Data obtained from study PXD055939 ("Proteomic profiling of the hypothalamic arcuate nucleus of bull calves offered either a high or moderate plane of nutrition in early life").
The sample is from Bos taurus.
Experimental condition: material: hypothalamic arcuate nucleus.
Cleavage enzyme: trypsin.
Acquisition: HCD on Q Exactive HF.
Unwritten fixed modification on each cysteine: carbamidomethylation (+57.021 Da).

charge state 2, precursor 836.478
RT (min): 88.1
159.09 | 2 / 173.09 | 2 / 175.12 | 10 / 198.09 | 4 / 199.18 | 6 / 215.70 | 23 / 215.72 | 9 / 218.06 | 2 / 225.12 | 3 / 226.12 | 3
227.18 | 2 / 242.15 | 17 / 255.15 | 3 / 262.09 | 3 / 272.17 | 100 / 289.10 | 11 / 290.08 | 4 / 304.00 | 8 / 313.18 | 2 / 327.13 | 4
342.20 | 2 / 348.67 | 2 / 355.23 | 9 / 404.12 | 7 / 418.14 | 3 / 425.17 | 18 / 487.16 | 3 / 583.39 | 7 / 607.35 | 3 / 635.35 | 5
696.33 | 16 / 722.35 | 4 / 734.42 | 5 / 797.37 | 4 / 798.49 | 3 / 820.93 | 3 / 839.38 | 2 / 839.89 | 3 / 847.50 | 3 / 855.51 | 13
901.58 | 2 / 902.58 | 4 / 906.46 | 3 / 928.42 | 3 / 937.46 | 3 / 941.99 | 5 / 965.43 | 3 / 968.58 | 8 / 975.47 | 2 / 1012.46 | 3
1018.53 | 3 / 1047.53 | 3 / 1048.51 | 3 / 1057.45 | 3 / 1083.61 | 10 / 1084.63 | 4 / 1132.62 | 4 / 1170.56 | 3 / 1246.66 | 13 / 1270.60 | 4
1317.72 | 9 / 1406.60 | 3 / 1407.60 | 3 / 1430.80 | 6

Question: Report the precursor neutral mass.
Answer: M = (m/z − 1.00728) × 2 = 1670.941 Da.

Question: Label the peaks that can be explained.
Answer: y1 (175.12); b2-NH3 (225.12); b2 (242.15); b3 (355.23); y5 (583.39); y7 (798.49); y8 (855.51); y9 (968.58); y10 (1083.61); y11 (1246.66); y12 (1317.72); y13 (1430.80)

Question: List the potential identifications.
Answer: LQLAYDLGSQPVVLR - 99%

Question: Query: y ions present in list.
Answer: y1, y5, y7, y8, y9, y10, y11, y12 and y13.